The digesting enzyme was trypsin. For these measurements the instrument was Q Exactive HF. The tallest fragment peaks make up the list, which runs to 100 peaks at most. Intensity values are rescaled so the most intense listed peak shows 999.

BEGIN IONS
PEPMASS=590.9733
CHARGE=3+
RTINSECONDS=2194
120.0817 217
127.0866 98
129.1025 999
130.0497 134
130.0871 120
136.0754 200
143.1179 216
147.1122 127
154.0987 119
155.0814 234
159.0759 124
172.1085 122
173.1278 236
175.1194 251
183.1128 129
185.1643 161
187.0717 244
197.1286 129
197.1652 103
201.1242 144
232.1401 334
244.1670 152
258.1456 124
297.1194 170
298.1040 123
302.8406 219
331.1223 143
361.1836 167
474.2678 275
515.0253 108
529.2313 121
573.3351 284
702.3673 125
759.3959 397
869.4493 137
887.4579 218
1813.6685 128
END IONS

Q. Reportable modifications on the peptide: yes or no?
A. The answer is no.

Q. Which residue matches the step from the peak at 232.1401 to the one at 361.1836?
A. The distance between the peaks is 129.0435, which fits the residue mass of glutamate (E), 129.0426.

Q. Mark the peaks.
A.
mz,ion
175.1194,y1 +R
232.1401,y2 +G
361.1836,y3 +E
474.2678,y4 +I
573.3351,y5 +V
759.3959,y7 +GE
887.4579,y8 +Q
869.4493,y8-H2O
297.1194,b3-H2O
298.1040,b3-NH3
172.1085,a2

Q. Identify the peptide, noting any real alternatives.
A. QADAAKEGLQGEVIEGR, 0.99